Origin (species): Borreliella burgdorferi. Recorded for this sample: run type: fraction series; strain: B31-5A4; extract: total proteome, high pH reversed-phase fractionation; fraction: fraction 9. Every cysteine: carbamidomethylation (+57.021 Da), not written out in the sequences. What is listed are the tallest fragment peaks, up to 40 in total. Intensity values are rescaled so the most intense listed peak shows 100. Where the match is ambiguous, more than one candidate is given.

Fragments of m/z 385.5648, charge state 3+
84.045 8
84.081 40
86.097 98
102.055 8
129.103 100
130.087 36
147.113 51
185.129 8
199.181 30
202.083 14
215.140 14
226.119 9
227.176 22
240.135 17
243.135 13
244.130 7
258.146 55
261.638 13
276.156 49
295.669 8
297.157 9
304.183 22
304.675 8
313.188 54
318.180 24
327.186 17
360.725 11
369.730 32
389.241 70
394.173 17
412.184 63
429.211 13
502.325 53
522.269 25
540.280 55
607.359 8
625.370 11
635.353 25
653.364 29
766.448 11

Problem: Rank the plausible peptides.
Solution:
- [Glu->pyro-Glu]-EGKDKIILEK (99%)

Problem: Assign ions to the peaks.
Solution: 129.10 = y1-H2O, 86.10 = Imm-L/I, 389.24 = y3, 412.18 = b4, 258.15 = y2-H2O, 540.28 = b5, 502.33 = y4, 147.11 = y1, 276.16 = y2, 84.08 = Imm-K-NH3, 130.09 = y1-NH3, 199.18 = int II-CO, 653.36 = b6, 635.35 = b6-H2O, 522.27 = b5-H2O, 318.18 = b6-H2O++, 227.18 = int II, 394.17 = b4-H2O, 327.19 = b6++, 215.14 = int LE-CO, 261.64 = b5-H2O++, 243.14 = int LE, 625.37 = a6, 766.45 = b7, 297.16 = b3, 102.06 = Imm-E, 84.05 = a1, 244.13 = int KD

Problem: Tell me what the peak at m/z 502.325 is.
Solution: The annotation at m/z 502.325 is y4, which stands for the last 4 residues (ILEK), charge 1+.

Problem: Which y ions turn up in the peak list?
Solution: y1, y2, y3 and y4.

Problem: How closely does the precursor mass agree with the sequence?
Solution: Since the calculated m/z is 385.5642, the error works out to +1.6 ppm.

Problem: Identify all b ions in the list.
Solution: b3, b4, b5, b6 and b7.